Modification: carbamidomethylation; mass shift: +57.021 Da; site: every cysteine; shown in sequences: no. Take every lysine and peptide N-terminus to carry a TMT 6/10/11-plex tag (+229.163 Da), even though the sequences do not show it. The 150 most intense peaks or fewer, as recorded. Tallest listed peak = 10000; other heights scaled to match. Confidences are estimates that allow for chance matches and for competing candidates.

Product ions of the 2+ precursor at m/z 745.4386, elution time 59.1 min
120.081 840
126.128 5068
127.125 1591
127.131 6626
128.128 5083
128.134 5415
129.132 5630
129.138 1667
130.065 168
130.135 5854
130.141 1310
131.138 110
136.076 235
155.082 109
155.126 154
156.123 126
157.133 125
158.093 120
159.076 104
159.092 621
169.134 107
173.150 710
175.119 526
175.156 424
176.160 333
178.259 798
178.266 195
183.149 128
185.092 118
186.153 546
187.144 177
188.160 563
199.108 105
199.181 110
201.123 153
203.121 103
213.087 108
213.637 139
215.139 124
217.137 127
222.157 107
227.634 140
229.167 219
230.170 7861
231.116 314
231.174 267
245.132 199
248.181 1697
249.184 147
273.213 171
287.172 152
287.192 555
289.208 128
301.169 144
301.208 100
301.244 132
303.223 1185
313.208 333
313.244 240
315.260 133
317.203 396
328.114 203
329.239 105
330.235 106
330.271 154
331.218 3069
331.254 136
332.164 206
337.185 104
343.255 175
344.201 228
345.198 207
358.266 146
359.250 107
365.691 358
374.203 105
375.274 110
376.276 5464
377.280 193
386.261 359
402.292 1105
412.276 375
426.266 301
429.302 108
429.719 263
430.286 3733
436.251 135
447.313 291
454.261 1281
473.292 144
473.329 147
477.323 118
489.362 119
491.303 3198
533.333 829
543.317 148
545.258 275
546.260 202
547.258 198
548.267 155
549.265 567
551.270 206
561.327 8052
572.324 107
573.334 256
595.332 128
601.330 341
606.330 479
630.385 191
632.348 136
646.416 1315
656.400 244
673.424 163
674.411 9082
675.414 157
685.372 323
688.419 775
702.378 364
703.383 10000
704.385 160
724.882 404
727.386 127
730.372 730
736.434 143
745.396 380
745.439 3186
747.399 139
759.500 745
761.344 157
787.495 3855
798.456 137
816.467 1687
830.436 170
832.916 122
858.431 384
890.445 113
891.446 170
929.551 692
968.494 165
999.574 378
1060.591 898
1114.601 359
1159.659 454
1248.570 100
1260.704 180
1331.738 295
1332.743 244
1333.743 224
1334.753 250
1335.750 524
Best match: TVMLIPDDK - 99%
Molecular formula: C61[13C]8H118N12[15N]2O19S | Calculated monoisotopic mass: 1488.8627 Da | Error: -0.1 ppm | Bonds covered: 8 of 8 | Organism: Cricetulus griseus | Order not shown by the fragments: none
Explained peaks:
reporter: 126.128
reporter: 127.125
reporter: 127.131
reporter: 128.128
reporter: 128.134
reporter: 129.132
reporter: 129.138
reporter: 130.135
reporter: 130.141
reporter: 131.138
int(PD-CO): 185.092
int(VM-CO): 203.121
int(PD): 213.087
int(ML-CO): 217.137
tag ion: 230.170
int(VM): 231.116
tag ion isotope: 231.174
int(ML): 245.132
a1+: 303.223
int(PDD): 328.114
b1+: 331.218
int(VML): 344.201
y1-H2O+: 358.266
y1-NH3+: 359.250
y1+: 376.276
y1+ isotope: 377.280
a2+: 402.292
b2-H2O+: 412.276
b2+: 430.286
y2-H2O+: 473.292
y2+: 491.303
a3+: 533.333
b3-H2O+: 543.317
b3+: 561.327
y3+: 606.330
a4+: 646.416
b4-H2O+: 656.400
b4+: 674.411
b4+ isotope: 675.414
y4-H2O+: 685.372
y4+: 703.383
y4+ isotope: 704.385
parent-H2O++: 736.434
parent++: 745.439
a5+: 759.500
b5+: 787.495
y5-H2O+: 798.456
y5+: 816.467
y6+: 929.551
b7+: 999.574
y7+: 1060.591
b8+: 1114.601
y8+: 1159.659

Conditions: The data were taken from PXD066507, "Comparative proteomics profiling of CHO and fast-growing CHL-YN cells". Sample origin: Cricetulus griseus. Experimental condition: tmt channels: CHO-K1-IgG cells, CHL-YN-IgG cells, lung tissue (triplicates); fraction: 12. Protein digestion was performed with trypsin. Recorded with HCD fragmentation (instrument: Orbitrap Fusion Lumos).